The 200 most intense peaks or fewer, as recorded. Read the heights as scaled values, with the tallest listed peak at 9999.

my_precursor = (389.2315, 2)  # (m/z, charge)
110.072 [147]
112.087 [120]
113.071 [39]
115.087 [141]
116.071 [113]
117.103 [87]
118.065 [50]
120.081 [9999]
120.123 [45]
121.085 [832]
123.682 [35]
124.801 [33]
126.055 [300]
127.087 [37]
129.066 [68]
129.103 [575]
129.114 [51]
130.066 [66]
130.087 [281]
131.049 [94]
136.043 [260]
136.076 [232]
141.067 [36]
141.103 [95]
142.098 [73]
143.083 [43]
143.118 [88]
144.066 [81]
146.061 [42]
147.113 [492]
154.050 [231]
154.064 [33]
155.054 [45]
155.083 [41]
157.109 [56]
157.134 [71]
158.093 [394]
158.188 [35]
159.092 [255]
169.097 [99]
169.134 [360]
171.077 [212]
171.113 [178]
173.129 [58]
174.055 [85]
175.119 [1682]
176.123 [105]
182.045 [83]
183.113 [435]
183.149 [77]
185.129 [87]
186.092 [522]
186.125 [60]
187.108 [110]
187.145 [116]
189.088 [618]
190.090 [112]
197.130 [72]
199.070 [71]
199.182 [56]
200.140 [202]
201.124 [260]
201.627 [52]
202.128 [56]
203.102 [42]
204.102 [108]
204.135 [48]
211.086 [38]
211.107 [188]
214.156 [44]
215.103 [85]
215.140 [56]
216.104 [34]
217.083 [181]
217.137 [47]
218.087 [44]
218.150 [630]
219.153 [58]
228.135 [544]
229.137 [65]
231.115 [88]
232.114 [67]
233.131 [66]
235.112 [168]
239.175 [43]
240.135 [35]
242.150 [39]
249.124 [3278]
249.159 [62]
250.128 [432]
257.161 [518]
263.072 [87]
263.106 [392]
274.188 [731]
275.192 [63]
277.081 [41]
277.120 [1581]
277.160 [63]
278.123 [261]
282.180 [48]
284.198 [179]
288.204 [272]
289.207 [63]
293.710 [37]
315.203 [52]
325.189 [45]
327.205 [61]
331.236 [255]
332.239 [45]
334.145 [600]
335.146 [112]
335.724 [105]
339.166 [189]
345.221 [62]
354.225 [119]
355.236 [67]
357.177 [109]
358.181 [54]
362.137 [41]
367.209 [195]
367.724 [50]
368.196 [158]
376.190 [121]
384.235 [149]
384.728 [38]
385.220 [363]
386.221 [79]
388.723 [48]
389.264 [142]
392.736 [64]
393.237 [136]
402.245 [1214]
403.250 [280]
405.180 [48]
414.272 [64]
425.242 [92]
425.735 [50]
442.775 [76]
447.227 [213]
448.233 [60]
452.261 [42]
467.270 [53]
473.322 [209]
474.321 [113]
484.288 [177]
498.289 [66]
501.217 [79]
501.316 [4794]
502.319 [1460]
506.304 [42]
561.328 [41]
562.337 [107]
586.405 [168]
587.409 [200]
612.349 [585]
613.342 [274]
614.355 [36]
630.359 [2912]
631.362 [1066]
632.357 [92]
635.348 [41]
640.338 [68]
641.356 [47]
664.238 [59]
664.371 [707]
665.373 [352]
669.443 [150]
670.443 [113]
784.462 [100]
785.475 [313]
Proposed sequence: LM(+31.99)VALAK - 75%
Measured neutral mass: 776.448 Da
Matched peaks: y1 +K = 147.113, y2 +A = 218.150, y3 +L = 331.236, y6 +M(+31.99)VA = 664.371, b2 +LM(+31.99) = 277.120, b3 +V = 376.190, b4 +A = 447.227, y1-H2O = 129.103, y1-NH3 = 130.087, y2-H2O = 200.140, y2-NH3 = 201.124, b6-H2O = 613.342, a2 = 249.124, y2-NH3 13C = 202.128, y2 13C = 219.153, a2 13C = 250.128, b2 13C = 278.123, y3 13C = 332.239, b4 13C = 448.233, y6 13C = 665.373

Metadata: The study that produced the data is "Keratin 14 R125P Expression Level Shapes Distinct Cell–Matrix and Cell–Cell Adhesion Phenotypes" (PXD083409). Sample origin: Homo sapiens. Sample details: material: integrin adhesion complexes from keratinocytes; time: 72 h culture; extract: DTBP-crosslinked integrin adhesion complex isolation, in-gel trypsin digestion. Protein cleavage by trypsin. Acquisition was done on Q Exactive HF.